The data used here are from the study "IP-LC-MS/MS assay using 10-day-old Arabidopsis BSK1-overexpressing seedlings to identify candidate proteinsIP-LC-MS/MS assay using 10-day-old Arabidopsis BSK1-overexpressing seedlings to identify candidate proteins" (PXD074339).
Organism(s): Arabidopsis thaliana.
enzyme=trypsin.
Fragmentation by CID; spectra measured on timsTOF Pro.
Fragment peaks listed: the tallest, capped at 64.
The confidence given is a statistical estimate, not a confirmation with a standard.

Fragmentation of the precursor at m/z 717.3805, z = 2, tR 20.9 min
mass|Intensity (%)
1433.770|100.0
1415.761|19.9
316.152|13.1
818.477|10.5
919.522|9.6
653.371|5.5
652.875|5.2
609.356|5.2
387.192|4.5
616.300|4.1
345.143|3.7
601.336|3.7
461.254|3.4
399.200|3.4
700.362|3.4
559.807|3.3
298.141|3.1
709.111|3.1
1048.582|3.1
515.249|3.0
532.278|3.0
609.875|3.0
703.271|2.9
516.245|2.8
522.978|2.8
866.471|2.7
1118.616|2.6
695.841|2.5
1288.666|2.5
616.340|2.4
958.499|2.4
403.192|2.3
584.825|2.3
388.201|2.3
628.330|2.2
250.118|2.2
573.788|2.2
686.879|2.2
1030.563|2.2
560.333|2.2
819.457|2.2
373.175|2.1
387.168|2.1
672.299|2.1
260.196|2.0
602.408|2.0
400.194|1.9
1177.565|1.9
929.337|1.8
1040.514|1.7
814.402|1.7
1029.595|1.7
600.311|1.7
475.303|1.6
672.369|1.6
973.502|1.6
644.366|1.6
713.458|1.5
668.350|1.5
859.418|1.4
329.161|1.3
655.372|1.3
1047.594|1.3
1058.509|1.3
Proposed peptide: ESVAQTSEKDVLK
Conf.: likely, 75%
Close rivals: something else - long shot, 25%
Neutral mass: 1432.746 Da
Fragment assignments:
* 260.196 = y2+
* 818.477 = y7+
* 919.522 = y8+
* 1047.594 = y9+
* 1118.616 = y10+
* 559.807 = y10++
* 609.356 = y11++
* 652.875 = y12++
* 316.152 = b3+
* 387.192 = b4+
* 515.249 = b5+
* 616.300 = b6+
* 1030.563 = y9-NH3+
* 298.141 = b3-H2O+
* 1433.770 = p+
* 653.371 = y12++ isotope